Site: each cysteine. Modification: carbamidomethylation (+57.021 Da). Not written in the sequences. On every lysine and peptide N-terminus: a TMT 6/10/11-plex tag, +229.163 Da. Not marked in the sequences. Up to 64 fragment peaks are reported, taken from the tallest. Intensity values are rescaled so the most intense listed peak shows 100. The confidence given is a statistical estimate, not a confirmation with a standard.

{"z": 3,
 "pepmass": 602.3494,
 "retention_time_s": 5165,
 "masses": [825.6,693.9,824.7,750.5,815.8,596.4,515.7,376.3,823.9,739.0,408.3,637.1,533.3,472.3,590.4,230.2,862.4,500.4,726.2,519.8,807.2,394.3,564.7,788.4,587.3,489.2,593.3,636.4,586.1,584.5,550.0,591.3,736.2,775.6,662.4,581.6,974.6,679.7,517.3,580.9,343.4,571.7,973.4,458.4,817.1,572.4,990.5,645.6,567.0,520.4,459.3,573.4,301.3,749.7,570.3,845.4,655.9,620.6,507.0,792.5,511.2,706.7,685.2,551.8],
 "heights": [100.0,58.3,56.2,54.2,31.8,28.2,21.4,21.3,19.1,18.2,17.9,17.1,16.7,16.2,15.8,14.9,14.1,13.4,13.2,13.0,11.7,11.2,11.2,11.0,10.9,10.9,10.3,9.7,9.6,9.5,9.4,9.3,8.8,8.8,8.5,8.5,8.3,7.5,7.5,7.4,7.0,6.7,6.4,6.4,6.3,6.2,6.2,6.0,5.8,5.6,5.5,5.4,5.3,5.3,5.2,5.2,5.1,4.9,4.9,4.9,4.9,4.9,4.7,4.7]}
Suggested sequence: VKEQSIENLMR
Confidence: high, 99%
Modified residues: only the fixed ones
Molecular formula: C72[13C]8H139N19[15N]2O23S
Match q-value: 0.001
Measured neutral mass: 1804.026 Da
Matched peaks:
  301.3 a1
  408.3 b3++
  472.3 b4++
  515.7 b5++
  533.3 y4
  572.4 b6++
  596.4 precursor-H2O+++
  637.1 b7++
  662.4 y5
  693.9 b8++
  739.0 y10++
  750.5 b9++
  775.6 y6
  815.8 b10++
  845.4 y7-NH3
  862.4 y7
  990.5 y8

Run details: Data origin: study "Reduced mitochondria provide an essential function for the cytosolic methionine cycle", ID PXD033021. Sample source (organism): Paratrimastix pyriformis. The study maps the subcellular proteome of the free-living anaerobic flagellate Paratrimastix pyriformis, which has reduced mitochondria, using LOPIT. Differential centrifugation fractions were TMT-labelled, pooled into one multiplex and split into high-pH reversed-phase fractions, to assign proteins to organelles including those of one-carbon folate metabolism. The sample: material: cells; tmt channels: differential centrifugation subcellular fractions (LOPIT). Digested with trypsin. The peptide ions were fragmented by CID; the mass spectrometer was Orbitrap Fusion. Low-resolution MS/MS; allow 0.5 m/z on fragment masses.